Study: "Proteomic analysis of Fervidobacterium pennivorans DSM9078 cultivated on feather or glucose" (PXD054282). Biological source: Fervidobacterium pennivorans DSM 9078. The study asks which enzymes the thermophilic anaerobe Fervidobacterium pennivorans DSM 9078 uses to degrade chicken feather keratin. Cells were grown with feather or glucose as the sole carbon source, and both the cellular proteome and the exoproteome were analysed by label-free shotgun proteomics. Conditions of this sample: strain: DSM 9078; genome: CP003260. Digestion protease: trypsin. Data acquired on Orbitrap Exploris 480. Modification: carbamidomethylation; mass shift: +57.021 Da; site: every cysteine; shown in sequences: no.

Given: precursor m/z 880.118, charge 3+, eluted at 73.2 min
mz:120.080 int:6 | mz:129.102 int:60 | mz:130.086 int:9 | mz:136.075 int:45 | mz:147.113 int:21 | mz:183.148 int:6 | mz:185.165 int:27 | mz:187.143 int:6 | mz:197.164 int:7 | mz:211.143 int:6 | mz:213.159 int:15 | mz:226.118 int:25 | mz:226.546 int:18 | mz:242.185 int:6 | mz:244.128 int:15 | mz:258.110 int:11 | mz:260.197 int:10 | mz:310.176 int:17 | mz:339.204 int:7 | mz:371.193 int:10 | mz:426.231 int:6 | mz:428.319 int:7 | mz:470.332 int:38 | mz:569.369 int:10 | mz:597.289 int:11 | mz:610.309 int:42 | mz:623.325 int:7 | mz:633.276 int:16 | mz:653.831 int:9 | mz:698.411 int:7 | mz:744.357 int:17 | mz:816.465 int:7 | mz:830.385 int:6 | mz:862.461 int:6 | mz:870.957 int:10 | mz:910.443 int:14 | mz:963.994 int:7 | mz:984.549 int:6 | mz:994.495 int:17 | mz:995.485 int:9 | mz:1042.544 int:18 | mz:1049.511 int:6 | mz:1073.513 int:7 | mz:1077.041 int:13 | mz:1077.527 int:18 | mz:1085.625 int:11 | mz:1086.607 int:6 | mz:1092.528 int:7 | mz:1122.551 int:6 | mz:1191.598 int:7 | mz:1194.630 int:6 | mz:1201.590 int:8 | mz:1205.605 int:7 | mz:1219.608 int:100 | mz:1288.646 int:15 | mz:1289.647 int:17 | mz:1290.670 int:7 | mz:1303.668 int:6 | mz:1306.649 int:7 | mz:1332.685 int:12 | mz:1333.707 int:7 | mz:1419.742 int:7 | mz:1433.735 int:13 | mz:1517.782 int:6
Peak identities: 147.113 [y1], 310.176 [y2], 597.289 [y5], 744.357 [y6], 994.495 [y8], 1122.551 [y9], 1219.608 [y10], 610.309 [y10^2+], 1332.685 [y11], 1433.735 [y12], 213.159 [b2], 569.369 [b5], 698.411 [b6], 1042.544 [b9], 1205.605 [b10], 1306.649 [b11], 653.831 [b11^2+], 1419.742 [b12], 129.102 [y1-H2O], 130.086 [y1-NH3], 1201.590 [y10-H2O], 1288.646 [b11-H2O], 870.957 [b15-NH3^2+], 185.165 [a2], 183.148 [int(LP-CO)], 211.143 [int(LP)], 226.118 [int(PQ)], 242.185 [int(KL)], 244.128 [int(DK)], 339.204 [int(LPQ)], 120.080 [imm(F)], 136.075 [imm(Y)], 1289.647 [b11-H2O iso1]
First choice: LVDKLETNEYTLPQLHFGTEYK
P(correct): 99%
Modified residues: none
Formula: C121H184N28O38
Matched intensity: 67%
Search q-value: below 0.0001
Protein match: Fibronectin type-III domain-containing protein (Ferpe_1845, H9UEF3)
Residues: 689-710
Precursor neutral mass: 2637.332 Da
Order not fixed by the main ion series: L1-V2, D3-L5, T7-E9, L15-H16, G18-E20